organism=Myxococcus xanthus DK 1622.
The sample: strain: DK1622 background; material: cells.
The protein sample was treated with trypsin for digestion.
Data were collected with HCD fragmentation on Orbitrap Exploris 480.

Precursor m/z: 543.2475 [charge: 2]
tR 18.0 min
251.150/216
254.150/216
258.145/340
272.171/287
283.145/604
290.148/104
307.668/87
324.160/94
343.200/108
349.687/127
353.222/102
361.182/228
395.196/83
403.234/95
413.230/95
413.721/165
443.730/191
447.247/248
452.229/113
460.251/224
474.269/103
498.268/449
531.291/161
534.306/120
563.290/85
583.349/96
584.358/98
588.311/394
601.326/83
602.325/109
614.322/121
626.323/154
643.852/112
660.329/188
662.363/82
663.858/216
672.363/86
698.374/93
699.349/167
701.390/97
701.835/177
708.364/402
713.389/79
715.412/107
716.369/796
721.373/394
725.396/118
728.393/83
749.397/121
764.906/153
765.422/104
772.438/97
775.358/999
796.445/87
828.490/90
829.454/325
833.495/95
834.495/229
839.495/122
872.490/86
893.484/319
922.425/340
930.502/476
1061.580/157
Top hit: YFDEQLDR (firm, 99%)
Precursor mass error: -1.9 ppm
Share of listed intensity explained: 20%
Source protein: diguanylate cyclase (MXAN_4029, Q1D565)
Position in protein: 144-151
Precursor neutral mass: 1084.480 Da
Matched peaks:
251.150/216 "none"
254.150/216 "none"
258.145/340 "none"
272.171/287 "none"
283.145/604 "a2+"
290.148/104 "y2+"
307.668/87 "none"
324.160/94 "none"
343.200/108 "none"
349.687/127 "none"
353.222/102 "none"
361.182/228 "none"
395.196/83 "none"
403.234/95 "y3+"
413.230/95 "none"
413.721/165 "none"
443.730/191 "none"
447.247/248 "none"
452.229/113 "none"
460.251/224 "none"
474.269/103 "none"
498.268/449 "none"
531.291/161 "y4+"
534.306/120 "none"
563.290/85 "none"
583.349/96 "none"
584.358/98 "none"
588.311/394 "none"
601.326/83 "none"
602.325/109 "none"
614.322/121 "none"
626.323/154 "none"
643.852/112 "none"
660.329/188 "y5+"
662.363/82 "none"
663.858/216 "none"
672.363/86 "none"
698.374/93 "none"
699.349/167 "none"
701.390/97 "none"
701.835/177 "none"
708.364/402 "none"
713.389/79 "none"
715.412/107 "none"
716.369/796 "none"
721.373/394 "none"
725.396/118 "none"
728.393/83 "none"
749.397/121 "none"
764.906/153 "none"
765.422/104 "none"
772.438/97 "none"
775.358/999 "y6+"
796.445/87 "none"
828.490/90 "none"
829.454/325 "none"
833.495/95 "none"
834.495/229 "none"
839.495/122 "none"
872.490/86 "none"
893.484/319 "none"
922.425/340 "y7+"
930.502/476 "none"
1061.580/157 "none"
Apparently also in the isolation window: GVTLQQVADR (2+), giving b3+ 258.145, y3+ 361.182, y4+ 460.251, y5+ 588.311, y6+ 716.369, y7+ 829.454, y8+ 930.502